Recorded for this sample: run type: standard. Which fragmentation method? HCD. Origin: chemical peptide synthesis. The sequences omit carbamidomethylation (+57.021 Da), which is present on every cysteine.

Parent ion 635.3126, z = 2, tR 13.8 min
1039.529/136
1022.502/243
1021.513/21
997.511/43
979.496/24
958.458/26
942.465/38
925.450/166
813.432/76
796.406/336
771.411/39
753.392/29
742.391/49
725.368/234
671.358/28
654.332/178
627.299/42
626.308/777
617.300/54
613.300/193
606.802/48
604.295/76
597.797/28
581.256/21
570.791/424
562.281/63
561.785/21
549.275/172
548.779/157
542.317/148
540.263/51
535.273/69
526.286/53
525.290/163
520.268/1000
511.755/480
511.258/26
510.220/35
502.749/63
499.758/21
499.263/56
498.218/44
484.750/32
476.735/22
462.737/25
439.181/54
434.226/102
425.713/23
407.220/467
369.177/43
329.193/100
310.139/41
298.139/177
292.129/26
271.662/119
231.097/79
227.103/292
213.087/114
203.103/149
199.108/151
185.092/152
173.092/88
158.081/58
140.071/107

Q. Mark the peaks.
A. 173.092 (y2), 199.108 (internal-TP), 203.103 (a2), 213.087 (b2-H2O), 227.103 (internal-PE), 231.097 (b2), 298.139 (internal-PEA), 310.139 (b3-H2O), 329.193 (y3), 369.177 (internal-PEAA), 407.220 (y8++), 439.181 (b4-H2O), 462.737 (y9-H2O++), 498.218 (internal-PEAAE), 510.220 (b5-H2O), 511.258 (y10-H2O++), 511.755 (y10-NH3++), 520.268 (y10++), 525.290 (y5-NH3), 540.263 (b10-H2O++), 542.317 (y5), 549.275 (b10++), 561.785 (y11-H2O++), 562.281 (y11-NH3++), 570.791 (y11++), 581.256 (b6-H2O), 597.797 (b11++), 626.308 (precursor-H2O++), 654.332 (y6-NH3), 671.358 (y6), 725.368 (y7-NH3), 742.391 (y7), 796.406 (y8-NH3), 813.432 (y8), 925.450 (y9-NH3), 1021.513 (y10-H2O), 1022.502 (y10-NH3), 1039.529 (y10)

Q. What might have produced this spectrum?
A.
- ETPEAAEGRRPG - 99%

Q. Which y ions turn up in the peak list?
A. y2, y3, y5, y6, y7, y8, y10 and y11.

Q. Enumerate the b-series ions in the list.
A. b2, b10 and b11.

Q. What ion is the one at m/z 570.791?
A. The identity of the m/z 570.791 peak is y11++: the last 11 residues (TPEAAEGRRPG), charge 2+.